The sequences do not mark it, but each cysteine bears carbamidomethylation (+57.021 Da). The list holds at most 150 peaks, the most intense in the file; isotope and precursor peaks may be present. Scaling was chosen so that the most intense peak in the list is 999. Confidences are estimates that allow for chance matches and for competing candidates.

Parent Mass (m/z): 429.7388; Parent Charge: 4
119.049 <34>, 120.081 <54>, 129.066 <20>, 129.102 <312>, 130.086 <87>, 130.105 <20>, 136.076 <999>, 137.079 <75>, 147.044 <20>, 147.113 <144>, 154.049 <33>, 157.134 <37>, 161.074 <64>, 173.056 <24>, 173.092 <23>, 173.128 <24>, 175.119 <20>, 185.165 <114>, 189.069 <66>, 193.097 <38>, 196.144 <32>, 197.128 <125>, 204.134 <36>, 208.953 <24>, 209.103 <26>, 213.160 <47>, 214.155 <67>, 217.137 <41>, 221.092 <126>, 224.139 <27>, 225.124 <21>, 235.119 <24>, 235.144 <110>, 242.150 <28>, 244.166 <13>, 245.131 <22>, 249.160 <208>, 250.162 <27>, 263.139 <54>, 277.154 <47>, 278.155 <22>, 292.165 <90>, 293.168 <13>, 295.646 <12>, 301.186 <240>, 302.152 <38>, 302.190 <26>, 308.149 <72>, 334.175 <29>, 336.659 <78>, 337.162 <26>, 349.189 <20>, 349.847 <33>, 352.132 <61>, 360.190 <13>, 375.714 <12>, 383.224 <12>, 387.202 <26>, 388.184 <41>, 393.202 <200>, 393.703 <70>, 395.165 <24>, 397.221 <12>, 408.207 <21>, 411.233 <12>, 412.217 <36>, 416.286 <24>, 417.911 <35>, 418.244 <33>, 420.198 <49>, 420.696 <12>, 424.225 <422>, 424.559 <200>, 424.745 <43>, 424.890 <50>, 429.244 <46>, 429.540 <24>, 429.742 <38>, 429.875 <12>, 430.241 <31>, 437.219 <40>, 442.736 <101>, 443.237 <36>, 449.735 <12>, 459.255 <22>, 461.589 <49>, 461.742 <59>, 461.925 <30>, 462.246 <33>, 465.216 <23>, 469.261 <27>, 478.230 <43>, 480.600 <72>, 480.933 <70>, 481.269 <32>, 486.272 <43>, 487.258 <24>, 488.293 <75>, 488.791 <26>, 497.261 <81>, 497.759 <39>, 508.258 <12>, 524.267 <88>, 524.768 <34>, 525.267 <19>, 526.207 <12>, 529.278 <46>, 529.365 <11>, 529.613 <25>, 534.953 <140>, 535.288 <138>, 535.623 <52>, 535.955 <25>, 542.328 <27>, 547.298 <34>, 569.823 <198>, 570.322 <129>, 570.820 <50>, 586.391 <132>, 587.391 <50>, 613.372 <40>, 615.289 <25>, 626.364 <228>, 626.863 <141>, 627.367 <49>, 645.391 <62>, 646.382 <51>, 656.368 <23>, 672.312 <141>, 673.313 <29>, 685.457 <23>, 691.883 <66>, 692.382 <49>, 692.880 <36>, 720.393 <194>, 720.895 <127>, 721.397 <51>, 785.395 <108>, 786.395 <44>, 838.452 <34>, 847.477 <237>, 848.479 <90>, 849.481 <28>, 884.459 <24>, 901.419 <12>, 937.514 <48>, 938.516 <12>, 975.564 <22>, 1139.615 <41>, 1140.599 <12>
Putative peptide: LYGMIYKPHALQPGK 0.99
PTMs: none; Formula: C81H126N20O19S; Monoisotopic mass: 1714.9229 Da; Precursor mass error: +1.9 ppm; Intensity explained: 57%; Bond coverage: 13 of 14; Taxon: Homo sapiens; Observed mass: 1714.926 Da
What each peak is: 136.076 [immonium Y], 129.102 [y1-H2O], 301.186 [y3], 847.477 [y8], 626.364 [y11++], 249.160 [a2], 569.823 [y10++], 720.393 [y13++], 147.113 [y1], 626.863 [y11++ isotope], 534.953 [y14+++], 535.288 [y14+++ isotope], 570.322 [y10++ isotope], 720.895 [y13++ isotope], 221.092 [YG internal], 848.479 [y8 isotope], 292.165 [YK internal], 130.086 [y1-NH3], 137.079 [immonium Y isotope], 488.293 [y9++], 480.600 [y13+++], 480.933 [y13+++ isotope], 691.883 [y12++], 189.069 [GM internal], 161.074 [GM-CO internal], 352.132 [YGM internal], 535.623 [y14+++ 2nd isotope], 721.397 [y13++ 2nd isotope], 570.820 [y10++ 2nd isotope], 692.382 [y12++ isotope], 627.367 [y11++ 2nd isotope], 461.589 [y12+++], 277.154 [b2], 217.137 [MI-CO internal], 437.219 [a4], 613.372 [y6], 302.152 [GMI internal], 193.097 [YG-CO internal], 692.880 [y12++ 2nd isotope], 412.217 [y4-NH3], 204.134 [y2], 417.911 [y11+++], 547.298 [PHALQ internal], 418.244 [y11+++ isotope], 481.269 [y13+++ 2nd isotope], 461.925 [y12+++ isotope], 334.175 [b3], 849.481 [y8 2nd isotope], 542.328 [y5], 250.162 [a2 isotope], 302.190 [y3 isotope], 488.791 [y9++ isotope], 209.103 [HA internal], 535.955 [y14+++ 3rd isotope], 235.119 [PH internal], 465.216 [b4], 975.564 [y9], 245.131 [MI internal], 130.105 [y1-H2O isotope], 293.168 [YK internal isotope], 411.233 [y4-H2O], 375.714 [y7++]
Likely interfering peptide: QLYVLGHEAMK/3 at m/z 430.23, with 242.150 [b2], 278.155 [y2], 349.189 [y3], 478.230 [y4], 615.289 [y5], 672.312 [y6], 785.395 [y7], 884.459 [y8]

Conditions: Source species: Homo sapiens. Recorded for this sample: material: glioblastoma cell line cells. For these spectra the fragmentation method was HCD.